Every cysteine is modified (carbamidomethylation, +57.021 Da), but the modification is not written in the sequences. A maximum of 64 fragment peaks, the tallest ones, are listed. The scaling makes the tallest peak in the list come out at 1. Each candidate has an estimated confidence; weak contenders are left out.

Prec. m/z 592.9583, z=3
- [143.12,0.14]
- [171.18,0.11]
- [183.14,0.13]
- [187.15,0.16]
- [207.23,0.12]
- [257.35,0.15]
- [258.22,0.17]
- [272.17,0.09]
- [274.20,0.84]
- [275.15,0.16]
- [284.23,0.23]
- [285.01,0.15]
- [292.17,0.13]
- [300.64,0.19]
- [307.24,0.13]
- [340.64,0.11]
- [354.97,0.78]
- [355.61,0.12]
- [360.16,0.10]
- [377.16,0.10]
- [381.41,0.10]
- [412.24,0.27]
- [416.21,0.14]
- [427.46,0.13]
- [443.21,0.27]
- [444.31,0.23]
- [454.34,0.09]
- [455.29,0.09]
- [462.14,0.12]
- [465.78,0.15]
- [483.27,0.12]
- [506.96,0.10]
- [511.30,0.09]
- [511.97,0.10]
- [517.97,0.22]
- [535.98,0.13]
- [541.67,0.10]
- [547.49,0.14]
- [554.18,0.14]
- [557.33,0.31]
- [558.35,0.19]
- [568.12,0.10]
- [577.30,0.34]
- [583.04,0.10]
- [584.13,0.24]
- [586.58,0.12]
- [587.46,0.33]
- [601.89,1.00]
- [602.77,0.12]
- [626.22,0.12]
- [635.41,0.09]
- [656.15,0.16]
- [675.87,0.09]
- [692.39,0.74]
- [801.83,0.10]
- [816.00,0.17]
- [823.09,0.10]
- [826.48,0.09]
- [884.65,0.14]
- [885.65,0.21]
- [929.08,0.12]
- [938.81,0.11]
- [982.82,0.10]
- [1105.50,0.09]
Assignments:
274.20 y(2) +VR
577.30 y(5) +GMD
692.39 y(6) +D
1105.50 y(10)
601.89 y(11)++ +P
171.18 b(2) +GL
258.22 b(3) +S
462.14 b(5) +FG
801.83 b(16)++
557.33 b(6)-H2O
143.12 a(2)
Interpretation: GLSFGIPGEQVDGMDVR
How sure: very strong, 99%
Calculated mass: 1775.8512 Da; Explained intensity: 33%; Protein match: Pyruvate dehydrogenase E1 component subunit alpha (pdhA, A0AAX3W968); Organism: Methylorubrum extorquens

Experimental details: Sample: Methylorubrum extorquens PA1. Sample conditions: strain: PA1; material: bacterial cells; setting: in planta (Arabidopsis thaliana phyllosphere). Proteins were cut into peptides with trypsin. MS/MS on Orbitrap Fusion, fragmentation by HCD. Fragment m/z values are accurate only to about 0.5.